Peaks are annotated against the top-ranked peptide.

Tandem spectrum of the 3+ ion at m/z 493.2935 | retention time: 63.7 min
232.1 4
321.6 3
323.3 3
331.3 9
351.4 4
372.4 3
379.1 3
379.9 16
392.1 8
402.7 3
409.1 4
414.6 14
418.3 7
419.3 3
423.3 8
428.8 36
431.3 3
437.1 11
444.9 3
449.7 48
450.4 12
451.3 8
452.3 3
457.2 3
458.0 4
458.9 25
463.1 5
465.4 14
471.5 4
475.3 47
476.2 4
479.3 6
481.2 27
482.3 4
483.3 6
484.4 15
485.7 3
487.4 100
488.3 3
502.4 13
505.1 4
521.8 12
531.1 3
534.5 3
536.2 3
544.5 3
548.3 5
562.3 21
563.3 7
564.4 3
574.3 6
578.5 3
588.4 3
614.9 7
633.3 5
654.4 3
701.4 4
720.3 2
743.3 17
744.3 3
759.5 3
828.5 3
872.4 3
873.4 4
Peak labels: 232.1 -> y2 | 331.3 -> y3 | 475.3 -> y5 | 562.3 -> y6 | 633.3 -> y7 | 720.3 -> y8 | 588.4 -> b3 | 701.4 -> b4 | 379.9 -> b5^2+ | 423.3 -> b6^2+ | 458.9 -> b7^2+ | 502.4 -> b8^2+ | 465.4 -> y11-H2O^2+ | 449.7 -> b7-H2O^2+ | 521.8 -> b9-H2O^2+ or y12-H2O^2+ | 487.4 -> precursor-H2O^3+ | 476.2 -> y5 iso1 | 563.3 -> y6 iso1
Hits: {"(+304.21)-LLGLGSASGSVGR": 0.99}
PTMs: a TMTpro tag on the N-terminus
Mass error: +0.1 ppm
Bond coverage: 8 of 12
From protein: Multiple myeloma tumor-associated protein 2 (MMTAG2, Q9BU76)
Protein positions: 118-130
Protein's organism: Homo sapiens
Observed mass: 1476.859 Da

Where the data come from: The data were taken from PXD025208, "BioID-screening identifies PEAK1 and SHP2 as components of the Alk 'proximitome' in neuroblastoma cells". Sample source (organism): Homo sapiens. Recorded for this sample: strain: neuroblastoma cell line expressing inducible ALK-BirA*; material: cells; extract: streptavidin pull-down of biotinylated proteins. The digest was prepared with trypsin. Peptides were fragmented with CID and the spectra were recorded on Orbitrap Fusion Lumos. Fragment tolerance: 0.5 m/z.